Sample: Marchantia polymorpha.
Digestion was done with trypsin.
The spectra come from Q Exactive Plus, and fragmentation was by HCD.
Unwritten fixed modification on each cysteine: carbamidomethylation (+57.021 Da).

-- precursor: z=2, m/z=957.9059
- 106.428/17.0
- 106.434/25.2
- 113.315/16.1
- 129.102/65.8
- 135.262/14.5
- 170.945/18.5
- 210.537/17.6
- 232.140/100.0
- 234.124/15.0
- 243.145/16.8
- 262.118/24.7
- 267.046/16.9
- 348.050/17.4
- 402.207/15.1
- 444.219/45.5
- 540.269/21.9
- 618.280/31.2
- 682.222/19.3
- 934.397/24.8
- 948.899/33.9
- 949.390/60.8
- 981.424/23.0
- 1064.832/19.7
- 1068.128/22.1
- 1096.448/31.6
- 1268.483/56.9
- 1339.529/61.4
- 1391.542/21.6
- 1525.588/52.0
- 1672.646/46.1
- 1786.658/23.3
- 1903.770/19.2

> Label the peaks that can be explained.
y2 232.140
y4 444.219
y6 618.280
y9 981.424
y10 1096.448
y12 1268.483
y13 1339.529
y15 1525.588
y16 1672.646
b2 243.145
b9 934.397
prec-H2O++ 948.899
prec-NH3++ 949.390
internal-NF-CO 234.124
internal-NF 262.118

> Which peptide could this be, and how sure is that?
KNFGEAGDDESFSSPDGR, probability 99%

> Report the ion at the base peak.
m/z 232.140: y2, the last 2 residues (GR), charge 1+.

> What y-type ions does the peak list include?
y2, y4, y6, y9, y10, y12, y13, y15 and y16.